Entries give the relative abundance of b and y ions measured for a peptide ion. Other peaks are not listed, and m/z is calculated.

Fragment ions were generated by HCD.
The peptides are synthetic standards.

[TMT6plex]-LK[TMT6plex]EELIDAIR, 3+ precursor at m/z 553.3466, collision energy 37
175.119	310	y1
288.203	10	y2
343.254	50	b1
350.760	30	b2++
359.240	490	y3
415.281	90	b3++
474.267	40	y4
479.802	230	b4++
536.344	220	b5++
587.351	40	y5
592.886	100	b6++
650.400	999	b7++
658.393	110	y9++
685.918	350	b8++
700.435	60	y6
742.460	100	b9++
829.478	50	y7
958.520	40	y8
1071.681	20	b5
1370.830	10	b8

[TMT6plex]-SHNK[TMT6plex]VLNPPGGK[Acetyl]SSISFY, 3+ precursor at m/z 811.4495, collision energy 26
182.081	60	y1
329.150	290	y2
416.182	90	y3
463.285	40	b4++
512.819	100	b5++
569.361	210	b6++
626.382	999	b7++
674.909	100	b8++
751.946	50	b10++
865.509	220	b12++
909.025	140	b13++
952.541	180	b14++
1009.083	260	b15++
1052.599	200	b16++
1181.584	120	y11
1251.757	90	b7

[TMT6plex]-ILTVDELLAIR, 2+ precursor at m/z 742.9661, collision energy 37
175.119	566	y1
288.203	67	y2
343.254	533	b1
359.240	67	y3
456.338	266	b2
557.386	200	b3
585.408	300	y5
656.454	100	b4
714.451	733	y6
771.481	533	b5
829.478	133	y7
900.524	733	b6
928.546	133	y8
1013.608	599	b7
1029.594	566	y9
1126.692	333	b8
1142.678	999	y10
1197.729	300	b9
1310.813	133	b10

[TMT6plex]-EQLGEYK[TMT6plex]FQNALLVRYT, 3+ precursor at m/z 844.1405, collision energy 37
120.066	80	y1
283.129	120	y2
359.213	989	b1
439.230	340	y3
487.271	999	b2
538.298	210	y4
600.355	460	b3
651.382	310	y5
653.874	959	b7++
657.377	250	b4
727.408	420	b8++
764.466	310	y6
786.419	589	b5
791.438	529	b9++
835.504	340	y7
848.459	809	b10++
873.001	370	y12++
883.978	959	b11++
940.520	819	b12++
949.547	400	y8
966.033	270	y14++
997.062	430	b13++
1022.575	110	y15++
1046.596	200	b14++
1077.605	320	y9
1086.604	200	y16++
1224.674	290	y10

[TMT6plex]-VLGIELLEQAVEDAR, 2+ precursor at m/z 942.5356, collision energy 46
175.119	360	y1
246.156	999	y2
329.239	509	b1
361.183	90	y3
442.323	200	b2
490.226	20	y4
499.344	370	b3
589.294	20	y5
612.428	160	b4
660.331	30	y6
741.471	370	b5
788.390	40	y7
854.555	150	b6
917.432	10	y8
967.639	40	b7
1030.516	20	y9
1096.682	20	b8
1143.600	20	y10
1442.749	10	y13

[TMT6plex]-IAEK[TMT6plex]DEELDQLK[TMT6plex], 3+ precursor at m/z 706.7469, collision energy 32
343.254	280	b1
376.276	420	y1
414.291	90	b2
450.800	100	b4++
489.360	210	y2
508.313	999	b5++
543.334	110	b3
572.834	310	b6++
617.418	619	y3
637.356	529	b7++
693.898	230	b8++
732.445	180	y4
751.411	939	b9++
788.453	110	y9++
815.440	240	b10++
845.529	120	y5
852.975	60	y10++
871.982	120	b11++
888.493	270	y11++
974.572	70	y6
1015.619	20	b5
1103.615	140	y7
1218.641	30	y8

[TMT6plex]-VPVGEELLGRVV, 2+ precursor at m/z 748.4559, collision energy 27
217.155	20	y2
329.239	999	b1
430.277	20	y4
525.360	20	b3
543.361	10	y5
584.340	100	y11++
640.382	150	b10++
656.445	40	y6
689.916	160	b11++
711.424	40	b5
785.488	50	y7
840.466	50	b6
953.551	20	b7
971.552	20	y9
1066.635	20	b8
1070.620	10	y10
1167.673	599	y11

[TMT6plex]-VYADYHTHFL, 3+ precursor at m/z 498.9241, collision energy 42
132.102	80	y1
279.170	100	y2
327.672	40	y5++
329.239	589	b1
416.229	90	y3
489.748	70	b6++
492.302	420	b2
517.277	70	y4
540.272	60	b7++
563.339	170	b3
654.336	10	y5
678.366	999	b4
841.429	290	b5
978.488	50	b6
1079.536	10	b7

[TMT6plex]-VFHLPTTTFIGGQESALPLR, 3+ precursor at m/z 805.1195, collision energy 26
175.119	50	y1
307.187	60	b3++
329.239	50	b1
363.729	80	b4++
385.256	320	y3
412.255	30	b5++
462.779	80	b6++
476.307	10	b2
498.340	80	y4
513.303	60	b7++
514.280	10	y10++
563.827	170	b8++
569.377	60	y5
570.822	50	y11++
613.366	180	b3
637.361	470	b9++
644.356	30	y12++
656.409	140	y6
693.903	509	b10++
722.414	220	b11++
726.450	490	b4
750.924	70	b12++
785.452	180	y7
814.954	120	b13++
844.454	220	y16++
879.475	150	b14++
900.996	50	y17++
913.510	80	y8
922.991	40	b15++
924.550	20	b6
958.509	110	b16++
970.532	260	y9
1015.051	170	b17++
1027.553	999	y10
1140.637	370	y11
1273.714	40	b9
1287.706	130	y12
1386.798	20	b10
1388.753	70	y13
1489.801	40	y14
1687.901	30	y16

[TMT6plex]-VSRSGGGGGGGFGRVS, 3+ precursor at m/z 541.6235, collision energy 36
106.050	95	y1
205.118	190	y2
283.158	48	y5++
286.690	309	b3++
311.669	24	y6++
329.239	143	b1
330.206	71	b4++
340.180	48	y7++
358.716	48	b5++
368.690	48	y8++
387.227	48	b6++
397.201	24	y9++
415.738	48	b7++
416.271	71	b2
418.241	285	y4
444.248	71	b8++
472.759	71	b9++
501.270	214	b10++
529.781	999	b11++
565.309	167	y5
603.315	547	b12++
622.331	190	y6
631.826	428	b13++
647.816	190	y15++
679.352	214	y7
736.374	167	y8
793.395	143	y9
850.417	119	y10
907.438	71	y11
964.460	71	y12
1051.492	95	y13

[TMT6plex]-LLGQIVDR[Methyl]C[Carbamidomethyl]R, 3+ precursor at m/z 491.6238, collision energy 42
175.119	699	y1
253.137	999	y3++
310.650	60	y4++
335.150	250	y2
343.254	839	b1
360.185	70	y5++
416.727	70	y6++
456.338	539	b2
480.756	30	y7++
505.266	170	y3
509.267	140	y8++
513.360	729	b3
565.809	280	y9++
569.861	40	b8++
620.293	30	y4
641.418	729	b4
649.876	10	b9++
719.362	30	y5
754.502	100	b5
853.571	20	b6
960.504	40	y7
968.598	40	b7
1017.526	10	y8
1130.610	10	y9

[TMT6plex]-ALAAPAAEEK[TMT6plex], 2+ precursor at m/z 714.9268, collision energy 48
301.207	999	b1
376.276	240	y1
414.291	899	b2
485.328	769	b3
505.318	140	y2
556.366	260	b4
634.361	60	y3
653.418	20	b5
705.398	80	y4
724.456	40	b6
776.435	50	y5
873.488	120	y6
944.525	30	y7
1015.562	10	y8